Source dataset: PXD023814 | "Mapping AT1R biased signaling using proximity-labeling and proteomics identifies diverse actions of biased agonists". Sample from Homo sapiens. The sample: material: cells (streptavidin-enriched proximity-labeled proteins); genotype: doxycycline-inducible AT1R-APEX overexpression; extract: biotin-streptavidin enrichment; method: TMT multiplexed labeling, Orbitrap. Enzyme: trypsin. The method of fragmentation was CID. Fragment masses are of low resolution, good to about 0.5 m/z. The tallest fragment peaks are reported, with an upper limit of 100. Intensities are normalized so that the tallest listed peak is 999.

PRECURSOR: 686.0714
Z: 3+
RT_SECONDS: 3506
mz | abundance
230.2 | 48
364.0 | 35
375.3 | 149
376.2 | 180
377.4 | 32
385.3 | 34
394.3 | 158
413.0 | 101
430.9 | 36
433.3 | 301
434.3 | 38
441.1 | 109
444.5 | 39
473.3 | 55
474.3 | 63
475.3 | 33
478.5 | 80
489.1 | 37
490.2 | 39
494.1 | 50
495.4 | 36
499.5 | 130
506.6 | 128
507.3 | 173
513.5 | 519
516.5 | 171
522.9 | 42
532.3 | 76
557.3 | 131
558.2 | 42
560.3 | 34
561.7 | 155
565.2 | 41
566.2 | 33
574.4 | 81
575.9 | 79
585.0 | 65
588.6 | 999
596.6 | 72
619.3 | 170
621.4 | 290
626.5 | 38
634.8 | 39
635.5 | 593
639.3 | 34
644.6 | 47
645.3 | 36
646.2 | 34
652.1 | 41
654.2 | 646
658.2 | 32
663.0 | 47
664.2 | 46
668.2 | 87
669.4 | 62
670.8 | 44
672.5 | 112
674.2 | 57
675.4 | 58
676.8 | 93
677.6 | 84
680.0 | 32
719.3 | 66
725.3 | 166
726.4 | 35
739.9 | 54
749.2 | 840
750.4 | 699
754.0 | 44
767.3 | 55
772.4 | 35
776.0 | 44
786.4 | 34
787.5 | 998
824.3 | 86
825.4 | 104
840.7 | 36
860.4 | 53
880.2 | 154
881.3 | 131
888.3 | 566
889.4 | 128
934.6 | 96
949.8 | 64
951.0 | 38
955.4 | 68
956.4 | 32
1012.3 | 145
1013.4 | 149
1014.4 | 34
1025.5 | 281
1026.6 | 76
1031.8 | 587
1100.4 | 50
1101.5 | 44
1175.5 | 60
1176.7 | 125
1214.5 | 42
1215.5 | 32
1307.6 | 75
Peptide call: (+229.16)-TILPAYHPFPASVGK(+229.16)
Assignment confidence: confident
Formula: C93[13C]8H156N20[15N]2O23 | Theoretical neutral mass: 2055.1923 Da | Precursor error: +0.0 ppm | Share of listed intensity explained: 48% | Bond coverage: 11 of 14 | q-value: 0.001 | Organism: Homo sapiens | Measured neutral mass: 2055.192 Da | Termini: one end was not made by the enzyme | Order not fixed by the main ion series: T1-L3, P10-A11
Ion assignments: 376.2 y(1), 377.4 y(1) isotope, 394.3 y(6)++, 433.3 y(2), 434.3 y(2) isotope, 507.3 y(8)-H2O++, 513.5 b(7)++, 516.5 y(8)++, 532.3 y(3), 557.3 b(3), 558.2 b(3) isotope, 561.7 b(8)++, 619.3 y(4), 635.5 b(9)++, 654.2 b(4), 672.5 y(5)-H2O, 719.3 b(11)++, 725.3 b(5), 726.4 b(5) isotope, 787.5 y(6), 888.3 b(6), 889.4 b(6) isotope, 934.6 y(7), 1025.5 b(7), 1026.6 b(7) isotope, 1031.8 y(8)